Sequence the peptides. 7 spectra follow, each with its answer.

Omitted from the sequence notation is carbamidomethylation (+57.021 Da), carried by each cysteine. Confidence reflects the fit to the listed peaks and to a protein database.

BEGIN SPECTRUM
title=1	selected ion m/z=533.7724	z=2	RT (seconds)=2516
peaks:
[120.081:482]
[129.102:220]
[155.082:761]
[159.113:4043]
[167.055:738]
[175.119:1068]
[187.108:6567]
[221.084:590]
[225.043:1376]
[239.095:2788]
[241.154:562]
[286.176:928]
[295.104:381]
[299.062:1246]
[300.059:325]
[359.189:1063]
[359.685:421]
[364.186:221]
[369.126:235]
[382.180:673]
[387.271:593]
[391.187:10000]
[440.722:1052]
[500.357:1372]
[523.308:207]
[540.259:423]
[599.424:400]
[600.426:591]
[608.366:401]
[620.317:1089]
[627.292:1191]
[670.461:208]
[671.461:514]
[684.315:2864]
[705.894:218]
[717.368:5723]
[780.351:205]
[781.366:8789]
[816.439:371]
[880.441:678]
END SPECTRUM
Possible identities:
* SVVPGSFM[Oxidation]AR (0.99)
From protein: GAS2-like protein 1 (GAS2L1, Q99501)
Annotation: 120.081: immonium F | 155.082: int PG | 159.113: a2 | 175.119: y1 | 187.108: b2 | 286.176: b3 | 359.189: y7-CH4SO(2+) | 382.180: y7-H2O(2+) | 391.187: y7(2+) | 440.722: y8(2+) | 540.259: y4 | 620.317: y6-CH4SO | 627.292: y5 | 684.315: y6 | 717.368: y7-CH4SO | 781.366: y7 | 816.439: y8-CH4SO | 880.441: y8

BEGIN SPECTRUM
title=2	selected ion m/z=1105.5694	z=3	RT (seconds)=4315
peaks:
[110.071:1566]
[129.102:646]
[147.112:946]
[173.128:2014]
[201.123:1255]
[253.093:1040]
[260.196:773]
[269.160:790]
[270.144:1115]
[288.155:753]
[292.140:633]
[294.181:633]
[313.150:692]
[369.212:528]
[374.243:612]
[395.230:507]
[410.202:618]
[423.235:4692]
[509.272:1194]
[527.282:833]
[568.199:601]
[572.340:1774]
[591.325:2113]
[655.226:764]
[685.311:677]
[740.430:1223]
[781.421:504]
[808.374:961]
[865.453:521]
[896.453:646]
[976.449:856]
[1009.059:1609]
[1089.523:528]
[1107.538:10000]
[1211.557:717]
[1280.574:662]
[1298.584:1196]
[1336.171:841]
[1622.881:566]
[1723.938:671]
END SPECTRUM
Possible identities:
* TVSVSAVHDEGESPPVTAQETTRPVPAPTNLK (0.90)
From protein: Collagen alpha-1(XII) chain (COL12A1, Q99715)
Annotation: 110.071: immonium H | 129.102: y1-H2O | 147.112: y1 | 173.128: a2 | 201.123: b2 | 253.093: int HD | 260.196: y2 | 270.144: b3-H2O | 288.155: b3 | 294.181: int PPV | 313.150: int PTN | 369.212: b4-H2O | 374.243: y3 | 395.230: int PPVT | 527.282: b6-H2O | 572.340: y5 | 740.430: y7 | 781.421: b8 | 896.453: b9 | 1009.059: y19(2+) | 1211.557: b12 | 1280.574: b13-H2O | 1298.584: b13 | 1336.171: y25(2+) | 1622.881: y15 | 1723.938: y16

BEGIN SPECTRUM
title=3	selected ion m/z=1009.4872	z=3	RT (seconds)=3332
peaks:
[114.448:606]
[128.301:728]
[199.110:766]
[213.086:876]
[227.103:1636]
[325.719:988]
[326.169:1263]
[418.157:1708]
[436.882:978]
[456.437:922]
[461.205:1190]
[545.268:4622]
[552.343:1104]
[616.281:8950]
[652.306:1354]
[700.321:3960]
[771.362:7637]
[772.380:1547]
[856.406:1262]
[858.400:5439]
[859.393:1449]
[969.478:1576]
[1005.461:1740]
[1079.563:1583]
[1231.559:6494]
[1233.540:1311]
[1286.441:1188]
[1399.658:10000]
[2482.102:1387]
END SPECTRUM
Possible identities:
* SGDSAPVELILSDETLPAPEFSPEPESGR (0.90)
From protein: Alpha-1B-glycoprotein (A1BG, P04217)
Annotation: 199.110: int PE-CO | 227.103: int PE | 326.169: int PVE | 418.157: b5 | 461.205: int PEFS | 545.268: y5 | 552.343: int PVELI | 616.281: y11(2+) | 700.321: y13(2+) | 771.362: y7 | 856.406: b9 | 858.400: y8 | 969.478: b10 | 1005.461: y9 | 1231.559: y11 | 1399.658: y13

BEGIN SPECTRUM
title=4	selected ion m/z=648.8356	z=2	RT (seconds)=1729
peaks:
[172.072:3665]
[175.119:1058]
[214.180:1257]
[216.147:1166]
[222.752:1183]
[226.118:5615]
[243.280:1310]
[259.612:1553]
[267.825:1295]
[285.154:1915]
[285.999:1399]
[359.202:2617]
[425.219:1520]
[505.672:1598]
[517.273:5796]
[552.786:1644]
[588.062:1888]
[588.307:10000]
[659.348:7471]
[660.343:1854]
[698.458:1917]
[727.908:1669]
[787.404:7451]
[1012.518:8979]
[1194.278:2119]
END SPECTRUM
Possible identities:
* GNLPQQAASAPSR (0.99)
From protein: Apoptosis-stimulating of p53 protein 2 (TP53BP2, Q13625)
Annotation: 172.072: b2 | 175.119: y1 | 226.118: int PQ | 285.154: b3 | 359.202: y3 | 517.273: y5 | 588.307: y6 | 659.348: y7 | 787.404: y8 | 1012.518: y10

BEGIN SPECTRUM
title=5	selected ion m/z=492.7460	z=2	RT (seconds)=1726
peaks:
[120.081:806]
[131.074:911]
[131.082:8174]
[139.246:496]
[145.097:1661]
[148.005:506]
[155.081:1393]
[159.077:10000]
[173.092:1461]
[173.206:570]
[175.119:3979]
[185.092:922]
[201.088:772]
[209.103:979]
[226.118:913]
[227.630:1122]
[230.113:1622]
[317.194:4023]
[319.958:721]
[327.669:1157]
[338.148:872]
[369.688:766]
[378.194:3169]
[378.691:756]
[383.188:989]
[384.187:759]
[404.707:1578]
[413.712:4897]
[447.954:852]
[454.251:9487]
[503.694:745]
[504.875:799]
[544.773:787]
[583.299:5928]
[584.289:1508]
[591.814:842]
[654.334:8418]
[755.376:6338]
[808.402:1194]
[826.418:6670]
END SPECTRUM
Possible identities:
* SAATAEHAAR (0.99)
From protein: Ras association domain-containing protein 7 (RASSF7, Q02833)
Annotation: 131.082: a2 | 145.097: int AT-CO | 155.081: int AT-H2O | 159.077: b2 | 173.092: int AT | 175.119: y1 | 201.088: int AE | 209.103: int HA | 230.113: b3 | 317.194: y3 | 327.669: y6(2+) | 338.148: int AEH | 378.194: y7(2+) | 384.187: b5-H2O | 404.707: y8-H2O(2+) | 413.712: y8(2+) | 454.251: y4 | 583.299: y5 | 654.334: y6 | 755.376: y7 | 808.402: y8-H2O | 826.418: y8

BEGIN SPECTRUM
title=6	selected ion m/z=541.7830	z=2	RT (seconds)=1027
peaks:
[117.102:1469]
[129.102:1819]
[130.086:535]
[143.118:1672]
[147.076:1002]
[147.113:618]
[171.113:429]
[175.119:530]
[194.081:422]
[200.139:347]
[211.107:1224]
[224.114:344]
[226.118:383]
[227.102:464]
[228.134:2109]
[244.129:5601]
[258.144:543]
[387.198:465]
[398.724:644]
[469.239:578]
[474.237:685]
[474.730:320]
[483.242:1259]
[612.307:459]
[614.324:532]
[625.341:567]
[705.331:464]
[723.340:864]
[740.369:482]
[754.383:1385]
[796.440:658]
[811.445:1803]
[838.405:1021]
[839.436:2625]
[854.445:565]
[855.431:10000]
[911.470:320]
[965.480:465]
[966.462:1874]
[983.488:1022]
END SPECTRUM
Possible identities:
* VQTERPQPQ (0.99)
From protein: Dynactin subunit 6 (DCTN6, O00399)
Annotation: 147.076: y1 | 200.139: a2 | 211.107: b2-NH3 | 226.118: y2-H2O | 227.102: y2-NH3 | 228.134: b2 | 244.129: y2 | 387.198: int TER | 469.239: y4 | 483.242: y8-H2O(2+) | 614.324: b5 | 625.341: y5 | 754.383: y6 | 811.445: a7 | 838.405: y7-NH3 | 839.436: b7 | 855.431: y7 | 965.480: y8-H2O | 966.462: y8-NH3 | 983.488: y8

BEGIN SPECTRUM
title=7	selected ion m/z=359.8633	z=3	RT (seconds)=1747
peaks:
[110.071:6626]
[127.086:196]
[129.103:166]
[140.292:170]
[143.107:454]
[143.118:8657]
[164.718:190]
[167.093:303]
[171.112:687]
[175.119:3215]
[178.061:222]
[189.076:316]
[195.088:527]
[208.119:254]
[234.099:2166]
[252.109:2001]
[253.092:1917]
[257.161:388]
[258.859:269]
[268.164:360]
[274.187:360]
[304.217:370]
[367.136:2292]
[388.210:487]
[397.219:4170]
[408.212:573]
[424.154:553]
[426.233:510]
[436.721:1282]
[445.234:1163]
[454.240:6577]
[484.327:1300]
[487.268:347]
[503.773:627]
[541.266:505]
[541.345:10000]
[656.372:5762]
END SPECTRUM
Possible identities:
* AVGGHDGPLVR (0.99)
From protein: Kelch-like protein 2 (KLHL2, O95198)
Annotation: 110.071: immonium H | 143.118: a2 | 167.093: int GH-CO | 171.112: b2 | 175.119: y1 | 195.088: int GH | 252.109: int GGH | 253.092: int HD | 257.161: y2-NH3 | 268.164: int GPL | 274.187: y2 | 367.136: int GGHD | 388.210: y7-H2O(2+) | 397.219: y7(2+) | 445.234: y9-H2O(2+) | 454.240: y9(2+) | 484.327: y4 | 503.773: y10(2+) | 541.345: y5 | 656.372: y6

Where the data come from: Taxon: Homo sapiens. The spectra were recorded with HCD fragmentation.